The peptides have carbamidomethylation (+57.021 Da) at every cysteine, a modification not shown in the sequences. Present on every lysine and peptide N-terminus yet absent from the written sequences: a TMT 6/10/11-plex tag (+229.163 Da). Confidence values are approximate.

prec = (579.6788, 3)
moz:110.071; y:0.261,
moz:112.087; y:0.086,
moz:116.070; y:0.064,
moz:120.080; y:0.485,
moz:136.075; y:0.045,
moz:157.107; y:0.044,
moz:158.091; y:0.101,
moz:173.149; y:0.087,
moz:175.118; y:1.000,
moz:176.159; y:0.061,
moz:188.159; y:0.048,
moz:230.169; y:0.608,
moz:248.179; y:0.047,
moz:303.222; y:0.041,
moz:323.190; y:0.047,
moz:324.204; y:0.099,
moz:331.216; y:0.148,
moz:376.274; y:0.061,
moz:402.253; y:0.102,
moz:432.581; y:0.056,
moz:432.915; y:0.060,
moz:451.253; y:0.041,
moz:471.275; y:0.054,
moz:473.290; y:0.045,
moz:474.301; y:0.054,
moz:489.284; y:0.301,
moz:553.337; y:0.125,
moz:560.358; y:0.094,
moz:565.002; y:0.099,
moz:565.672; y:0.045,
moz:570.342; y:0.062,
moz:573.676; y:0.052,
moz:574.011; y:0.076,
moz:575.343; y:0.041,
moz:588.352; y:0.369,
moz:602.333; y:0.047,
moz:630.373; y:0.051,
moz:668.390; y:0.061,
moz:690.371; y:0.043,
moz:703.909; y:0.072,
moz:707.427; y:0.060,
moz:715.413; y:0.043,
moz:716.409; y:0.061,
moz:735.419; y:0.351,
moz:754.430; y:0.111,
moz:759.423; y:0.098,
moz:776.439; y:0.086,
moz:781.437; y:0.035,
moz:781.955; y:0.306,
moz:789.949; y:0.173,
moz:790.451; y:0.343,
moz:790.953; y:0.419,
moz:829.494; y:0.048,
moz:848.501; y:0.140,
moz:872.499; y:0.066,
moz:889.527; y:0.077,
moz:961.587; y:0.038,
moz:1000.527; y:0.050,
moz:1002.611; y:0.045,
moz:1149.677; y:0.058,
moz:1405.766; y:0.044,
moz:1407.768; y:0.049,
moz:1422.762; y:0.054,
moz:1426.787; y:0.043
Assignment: TASVFLLEKDR
Estimated probability: 99%
Close rivals: none in contention
PTMs: only the fixed ones
Theoretical neutral mass: 1736.0238 Da
Precursor error: -5.3 ppm
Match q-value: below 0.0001
Organism: Mus musculus
Precursor neutral mass: 1736.015 Da
Residues the ladder does not order: K9-D10
What each peak is: 175.12 = y1, 230.17 = tag ion, 120.08 = Imm-F, 588.35 = b4, 735.42 = b5, 781.96 = b10^2, 489.28 = b3, 331.22 = b1, 848.50 = b6, 402.25 = b2, 158.09 = y1-NH3, 324.20 = y3^2, 759.42 = y4-NH3, 560.36 = a4, 112.09 = Imm-R-NH3, 776.44 = y4, 889.53 = y5, 574.01 = p-H2O^3+i, 703.91 = y10^2, 872.50 = y5-NH3, 570.34 = b4-H2O, 668.39 = y9^2, 707.43 = a5, 1149.68 = y7, 471.28 = b3-H2O, 573.68 = p-H2O^3, 630.37 = y3-NH3, 602.33 = int EKD, 1002.61 = y6, 473.29 = int KD, 157.11 = y1-H2O, 715.41 = int LEKD, 575.34 = y7^2, 303.22 = a1, 961.59 = b7

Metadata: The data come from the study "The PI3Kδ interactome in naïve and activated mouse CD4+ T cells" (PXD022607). The material is from Mus musculus. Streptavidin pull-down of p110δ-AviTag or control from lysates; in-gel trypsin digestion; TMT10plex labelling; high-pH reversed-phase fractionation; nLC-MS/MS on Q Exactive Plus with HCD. For digestion, trypsin was used. Mass spectrometer: Q Exactive Plus. Fragmentation method: HCD.